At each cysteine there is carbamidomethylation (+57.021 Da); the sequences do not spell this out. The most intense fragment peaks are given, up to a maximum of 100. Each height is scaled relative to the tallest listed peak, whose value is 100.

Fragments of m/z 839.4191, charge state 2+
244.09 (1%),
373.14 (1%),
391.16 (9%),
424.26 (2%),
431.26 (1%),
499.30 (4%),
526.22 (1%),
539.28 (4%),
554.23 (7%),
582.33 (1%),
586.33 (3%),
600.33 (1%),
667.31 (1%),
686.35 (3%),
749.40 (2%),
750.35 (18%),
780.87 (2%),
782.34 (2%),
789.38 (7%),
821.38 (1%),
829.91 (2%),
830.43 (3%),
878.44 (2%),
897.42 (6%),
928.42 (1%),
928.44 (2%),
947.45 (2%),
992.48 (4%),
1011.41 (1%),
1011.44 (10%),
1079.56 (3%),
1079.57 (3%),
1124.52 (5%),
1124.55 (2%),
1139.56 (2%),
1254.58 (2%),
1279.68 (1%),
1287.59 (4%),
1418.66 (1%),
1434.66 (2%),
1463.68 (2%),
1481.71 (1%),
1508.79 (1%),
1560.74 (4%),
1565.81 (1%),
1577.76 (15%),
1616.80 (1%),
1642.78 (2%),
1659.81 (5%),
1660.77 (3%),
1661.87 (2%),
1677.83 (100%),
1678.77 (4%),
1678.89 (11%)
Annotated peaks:
499.30 y4
586.33 y5
749.40 y6
878.44 y7
992.48 y8
1139.56 y9
1254.58 y10
1481.71 y12
424.26 b4
539.28 b5
686.35 b6
1463.68 y12-H2O
1560.74 y13-H2O
780.87 y13-H2O²⁺
1677.83 precursor
Ranked matches:
1) VPNLN(deam)FNEYSPINR | 85%
2) something unlisted | 15%
Modifications: deamidation on N5; Elemental formula: C75H112N20O24; Mass error: +4.7 ppm; Matched intensity: 48%; Cleavages seen: 8 of 13; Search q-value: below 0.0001; Protein: Alpha/beta hydrolase (D1632_03905, A0A3M7LG72); Observed mass: 1676.824 Da; Stretches of unproven order: V1-P2, N3-L4, P11-R14

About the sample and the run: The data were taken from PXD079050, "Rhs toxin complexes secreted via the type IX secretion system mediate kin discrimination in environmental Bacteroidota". The sample was prepared from Chryseobacterium nematophagum. Experimental condition: material: culture supernatant (secreted proteins); genotype: wild type; time: overnight culture; extract: TCA precipitation. Digestion enzyme: trypsin. The peptides were measured on timsTOF HT.